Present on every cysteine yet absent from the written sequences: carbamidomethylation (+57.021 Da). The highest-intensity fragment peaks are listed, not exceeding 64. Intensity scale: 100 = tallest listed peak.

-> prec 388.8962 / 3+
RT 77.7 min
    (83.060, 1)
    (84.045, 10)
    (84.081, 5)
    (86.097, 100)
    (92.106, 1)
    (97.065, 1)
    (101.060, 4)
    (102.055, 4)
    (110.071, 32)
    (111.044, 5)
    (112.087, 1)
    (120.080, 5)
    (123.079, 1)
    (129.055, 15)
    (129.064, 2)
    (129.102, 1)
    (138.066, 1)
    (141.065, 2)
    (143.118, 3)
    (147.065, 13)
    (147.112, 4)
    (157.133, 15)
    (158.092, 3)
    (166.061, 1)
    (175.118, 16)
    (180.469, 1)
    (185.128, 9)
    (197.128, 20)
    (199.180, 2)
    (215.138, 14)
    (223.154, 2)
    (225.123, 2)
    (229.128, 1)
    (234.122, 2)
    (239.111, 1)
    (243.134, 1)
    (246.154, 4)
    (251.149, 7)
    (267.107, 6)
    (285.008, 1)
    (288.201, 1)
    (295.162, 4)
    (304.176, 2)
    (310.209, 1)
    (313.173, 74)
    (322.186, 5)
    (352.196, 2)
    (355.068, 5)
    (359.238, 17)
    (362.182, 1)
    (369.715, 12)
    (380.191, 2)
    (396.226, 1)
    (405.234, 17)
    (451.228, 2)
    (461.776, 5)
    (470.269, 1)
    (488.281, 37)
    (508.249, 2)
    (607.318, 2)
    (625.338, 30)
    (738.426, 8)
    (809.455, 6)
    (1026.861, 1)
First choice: ELLAVVM(+15.99)FVK (prob. 40%)
Observed mass: 1163.667 Da
Peak labels:
84.05  imm E-H2O
84.08  imm K-NH3
86.10  imm L/I
102.06  a1
120.08  imm F
129.10  y1-H2O
147.11  y1
197.13  y3++
215.14  a2
225.12  b2-H2O
243.13  b2
369.72  y6++
405.23  y7++
461.78  y8++
738.43  y6
809.46  y7

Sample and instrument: Taxon: Mytilus edulis. Experimental condition: material: digestive gland mitochondria; extract: phosphoprotein enrichment; treatment: hypoxia-reoxygenation (10 min anoxia, 15 min reoxygenation). Digest: trypsin. Note that the instrument was Q Exactive.